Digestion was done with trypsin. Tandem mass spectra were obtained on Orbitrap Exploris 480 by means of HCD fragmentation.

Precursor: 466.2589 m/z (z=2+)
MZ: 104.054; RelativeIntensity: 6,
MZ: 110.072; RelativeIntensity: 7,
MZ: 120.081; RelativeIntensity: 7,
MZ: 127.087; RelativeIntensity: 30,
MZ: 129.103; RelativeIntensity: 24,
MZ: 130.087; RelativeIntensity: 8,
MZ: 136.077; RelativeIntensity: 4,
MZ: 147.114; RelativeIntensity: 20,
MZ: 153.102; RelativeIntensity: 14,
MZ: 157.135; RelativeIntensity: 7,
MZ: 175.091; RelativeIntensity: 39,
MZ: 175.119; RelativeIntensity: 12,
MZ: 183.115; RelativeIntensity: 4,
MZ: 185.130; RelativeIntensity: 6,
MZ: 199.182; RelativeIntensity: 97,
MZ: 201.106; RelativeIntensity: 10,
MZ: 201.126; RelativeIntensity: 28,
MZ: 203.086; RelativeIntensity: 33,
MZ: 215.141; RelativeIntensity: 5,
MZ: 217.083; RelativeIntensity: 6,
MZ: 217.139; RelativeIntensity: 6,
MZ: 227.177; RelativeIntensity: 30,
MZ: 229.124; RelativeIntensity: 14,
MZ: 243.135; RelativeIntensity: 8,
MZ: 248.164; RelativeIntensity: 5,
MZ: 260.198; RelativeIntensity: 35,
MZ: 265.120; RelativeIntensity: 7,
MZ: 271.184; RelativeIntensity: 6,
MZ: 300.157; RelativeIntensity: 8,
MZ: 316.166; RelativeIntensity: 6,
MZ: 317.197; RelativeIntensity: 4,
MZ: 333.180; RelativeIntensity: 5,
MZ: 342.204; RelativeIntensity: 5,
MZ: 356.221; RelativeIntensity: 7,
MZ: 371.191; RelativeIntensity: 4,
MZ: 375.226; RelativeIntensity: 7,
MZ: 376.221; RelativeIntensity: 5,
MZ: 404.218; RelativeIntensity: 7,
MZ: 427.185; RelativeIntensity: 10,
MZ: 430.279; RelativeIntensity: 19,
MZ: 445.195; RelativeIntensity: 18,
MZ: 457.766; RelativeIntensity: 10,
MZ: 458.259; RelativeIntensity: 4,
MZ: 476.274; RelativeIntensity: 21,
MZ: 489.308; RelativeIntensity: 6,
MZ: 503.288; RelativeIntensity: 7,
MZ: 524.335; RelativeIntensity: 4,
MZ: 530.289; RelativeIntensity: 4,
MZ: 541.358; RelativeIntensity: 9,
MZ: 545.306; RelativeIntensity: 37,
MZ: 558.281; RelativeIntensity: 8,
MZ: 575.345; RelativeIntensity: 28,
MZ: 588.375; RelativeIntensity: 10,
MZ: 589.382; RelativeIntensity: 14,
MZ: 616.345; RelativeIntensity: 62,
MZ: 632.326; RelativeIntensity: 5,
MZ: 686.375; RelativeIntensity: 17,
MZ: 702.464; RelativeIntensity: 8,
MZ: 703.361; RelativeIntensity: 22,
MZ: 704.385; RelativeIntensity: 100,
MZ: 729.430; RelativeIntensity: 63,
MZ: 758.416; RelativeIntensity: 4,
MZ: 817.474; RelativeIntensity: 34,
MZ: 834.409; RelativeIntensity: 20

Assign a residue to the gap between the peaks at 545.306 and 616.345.
Spacing 71.039 -> alanine (A), residue mass 71.037.

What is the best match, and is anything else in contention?
1. AMLADLAAR (prob. 99%)

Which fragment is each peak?
- 104.054: imm(M)
- 175.091: a_2
- 175.119: y_1
- 203.086: b_2
- 300.157: internal-LAD
- 317.197: y_3
- 430.279: y_4
- 545.306: y_5
- 616.345: y_6
- 729.430: y_7